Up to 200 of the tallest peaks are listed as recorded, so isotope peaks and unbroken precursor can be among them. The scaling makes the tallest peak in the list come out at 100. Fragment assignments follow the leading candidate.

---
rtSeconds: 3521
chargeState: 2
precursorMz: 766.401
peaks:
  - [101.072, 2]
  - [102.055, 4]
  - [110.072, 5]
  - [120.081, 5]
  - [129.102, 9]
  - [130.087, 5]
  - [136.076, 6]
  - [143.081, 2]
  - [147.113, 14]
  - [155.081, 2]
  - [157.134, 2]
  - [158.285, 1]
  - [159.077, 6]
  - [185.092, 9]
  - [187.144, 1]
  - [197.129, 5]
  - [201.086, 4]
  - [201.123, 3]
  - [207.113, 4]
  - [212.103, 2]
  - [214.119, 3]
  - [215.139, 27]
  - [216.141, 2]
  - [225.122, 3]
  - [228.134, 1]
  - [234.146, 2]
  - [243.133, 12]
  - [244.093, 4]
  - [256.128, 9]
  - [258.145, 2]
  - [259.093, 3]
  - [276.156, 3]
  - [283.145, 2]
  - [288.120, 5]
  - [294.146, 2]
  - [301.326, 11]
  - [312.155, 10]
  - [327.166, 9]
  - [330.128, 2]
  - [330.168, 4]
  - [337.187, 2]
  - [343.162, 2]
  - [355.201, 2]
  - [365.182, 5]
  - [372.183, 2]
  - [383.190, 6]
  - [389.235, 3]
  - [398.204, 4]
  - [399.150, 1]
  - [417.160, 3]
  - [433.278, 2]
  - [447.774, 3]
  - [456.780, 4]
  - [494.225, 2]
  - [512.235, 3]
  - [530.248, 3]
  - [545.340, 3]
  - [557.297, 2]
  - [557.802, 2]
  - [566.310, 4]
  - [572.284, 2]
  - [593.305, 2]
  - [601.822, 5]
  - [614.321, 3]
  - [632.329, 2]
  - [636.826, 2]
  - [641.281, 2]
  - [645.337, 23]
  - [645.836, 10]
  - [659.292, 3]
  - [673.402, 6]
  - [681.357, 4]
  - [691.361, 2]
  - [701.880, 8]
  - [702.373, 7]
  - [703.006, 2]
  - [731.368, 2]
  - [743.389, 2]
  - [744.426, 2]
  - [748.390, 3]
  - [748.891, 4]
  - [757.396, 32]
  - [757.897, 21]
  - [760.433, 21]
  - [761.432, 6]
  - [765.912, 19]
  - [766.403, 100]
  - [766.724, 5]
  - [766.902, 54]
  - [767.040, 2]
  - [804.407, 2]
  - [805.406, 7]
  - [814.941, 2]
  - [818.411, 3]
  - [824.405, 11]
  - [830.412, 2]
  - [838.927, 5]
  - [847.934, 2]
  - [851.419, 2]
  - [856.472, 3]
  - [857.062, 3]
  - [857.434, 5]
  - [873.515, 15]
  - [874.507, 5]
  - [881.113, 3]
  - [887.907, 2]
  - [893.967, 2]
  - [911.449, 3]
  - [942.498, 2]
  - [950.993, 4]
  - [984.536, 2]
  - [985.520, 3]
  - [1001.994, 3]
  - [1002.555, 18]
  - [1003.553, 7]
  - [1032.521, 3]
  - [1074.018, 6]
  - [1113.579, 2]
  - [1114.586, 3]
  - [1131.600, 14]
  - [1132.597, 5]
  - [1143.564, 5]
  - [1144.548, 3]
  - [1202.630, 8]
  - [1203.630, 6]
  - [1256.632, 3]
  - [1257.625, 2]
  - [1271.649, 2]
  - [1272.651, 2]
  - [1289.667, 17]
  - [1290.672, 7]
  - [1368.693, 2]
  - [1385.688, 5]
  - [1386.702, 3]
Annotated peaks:
147.113,y1 +K
276.156,y2 +E
389.235,y3 +L
545.340,y4 +R
673.402,y5 +Q
760.433,y6 +S
873.515,y7 +L
1002.555,y8 +E
1131.600,y9 +E
566.310,y9^2
1202.630,y10 +A
601.822,y10^2
1289.667,y11 +S
645.337,y11^2
701.880,y12^2 +L
243.133,b2 +EL
330.168,b3 +S
530.248,b5 +AE
659.292,b6 +E
1143.564,b10
572.284,b10^2
1256.632,b11 +L
1385.688,b12 +E
129.102,y1-H2O
130.087,y1-NH3
258.145,y2-H2O
984.536,y8-H2O
985.520,y8-NH3
1113.579,y9-H2O
1114.586,y9-NH3
557.297,y9-H2O^2
593.305,y10-NH3^2
1271.649,y11-H2O
636.826,y11-NH3^2
225.122,b2-H2O
312.155,b3-H2O
383.190,b4-H2O
512.235,b5-H2O
641.281,b6-H2O
102.055,a1
215.139,a2
757.396,precursor-H2O^2
766.403,precursor^2
159.077,internal-SA
201.086,internal-AE
201.123,internal-LS
259.093,internal-EE
288.120,internal-SAE
330.128,internal-AEE
417.160,internal-SAEE
101.072,immonium Q
216.141,a2 iso1
557.802,y9-H2O^2 iso1
645.836,y11^2 iso1
757.897,precursor-H2O^2 iso1
761.432,y6 iso1
766.902,precursor^2 iso1
1003.553,y8 iso1
1132.597,y9 iso1
1203.630,y10 iso1
1257.625,b11 iso1
1272.651,y11-H2O iso1
1290.672,y11 iso1
1386.702,b12 iso1
Top hit: ELSAEELSQRLEK 99%
Modifications: none | Chemical formula: C64H110N18O25 | Calculated mass: 1530.7890 Da | Bonds covered: 12 of 12 | Precursor neutral mass: 1530.787 Da | Stretches of unproven order: none

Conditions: The analysed material came from Mus musculus. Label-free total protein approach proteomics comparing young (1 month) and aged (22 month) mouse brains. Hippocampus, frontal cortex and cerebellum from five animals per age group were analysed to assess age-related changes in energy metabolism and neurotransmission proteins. Sample details: strain: C57BL/10J; extract: SDS lysate, MED FASP LysC and trypsin digest. Digested with trypsin. The fragmentation method was HCD, and the measurements were made on Q Exactive HF.